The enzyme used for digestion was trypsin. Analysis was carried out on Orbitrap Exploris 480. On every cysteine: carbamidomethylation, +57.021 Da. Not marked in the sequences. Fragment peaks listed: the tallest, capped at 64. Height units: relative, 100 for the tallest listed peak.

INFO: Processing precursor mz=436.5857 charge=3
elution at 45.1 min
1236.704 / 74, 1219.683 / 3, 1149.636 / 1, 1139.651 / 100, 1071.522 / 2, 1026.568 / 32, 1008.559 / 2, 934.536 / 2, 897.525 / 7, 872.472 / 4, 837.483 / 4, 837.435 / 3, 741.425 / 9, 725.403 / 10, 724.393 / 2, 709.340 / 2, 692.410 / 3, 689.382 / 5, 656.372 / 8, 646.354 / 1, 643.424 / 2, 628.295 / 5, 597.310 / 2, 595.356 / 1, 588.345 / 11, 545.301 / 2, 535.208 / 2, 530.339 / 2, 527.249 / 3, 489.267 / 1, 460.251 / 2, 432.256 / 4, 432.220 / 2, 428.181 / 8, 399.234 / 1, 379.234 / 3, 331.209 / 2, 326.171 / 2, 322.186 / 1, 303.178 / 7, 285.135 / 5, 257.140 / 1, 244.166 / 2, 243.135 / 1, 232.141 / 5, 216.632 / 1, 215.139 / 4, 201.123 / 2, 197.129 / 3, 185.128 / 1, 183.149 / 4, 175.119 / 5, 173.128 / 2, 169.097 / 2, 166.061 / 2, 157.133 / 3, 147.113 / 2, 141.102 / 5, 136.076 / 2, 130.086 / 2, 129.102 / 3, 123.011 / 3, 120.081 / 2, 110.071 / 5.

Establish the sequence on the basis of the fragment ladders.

The neutral mass calculated from the precursor m/z 436.5857 and charge 3+ is 1306.735 Da.

Reading from the C-terminal end, the y series starts at water plus a proton (19.018):
y1 175.119: +156.101 = R
y2 303.178: +128.059 = Q
y3 432.220: +129.042 = E
y4 545.301: +113.081 = L/I
y6 741.425: +196.124 = perhaps P + V (order unknown)
y7 897.525: +156.100 = R
y8 1026.568: +129.043 = E
y9 1139.651: +113.083 = L/I
y10 1236.704: +97.053 = P
Remaining mass between the last y ion and MH+: 71.04 = A

These singly charged ions give only part of the sequence: APLER<196.124>LEQR. Leu and Ile weigh the same, so both are written L.

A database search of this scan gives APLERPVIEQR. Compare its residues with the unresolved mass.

196.124 = PV (calculated 196.121)
Peptide mass: 1306.736 Da (calculated).

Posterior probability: 0.99
Fragment matches:
  1139.651 y9
  1236.704 y10
  1026.568 y8
  741.425 y6
  897.525 y7
  303.178 y2
  175.119 y1
  141.102 a2
  215.139 int(LE-CO)
  197.129 int(PV)
  692.410 int(PLERPV)
  1219.683 y10-NH3
  1008.559 y8-H2O
  545.301 y4
  724.393 y6-NH3
  169.097 b2
  432.220 y3
  399.234 int(LER)
  243.135 int(LE)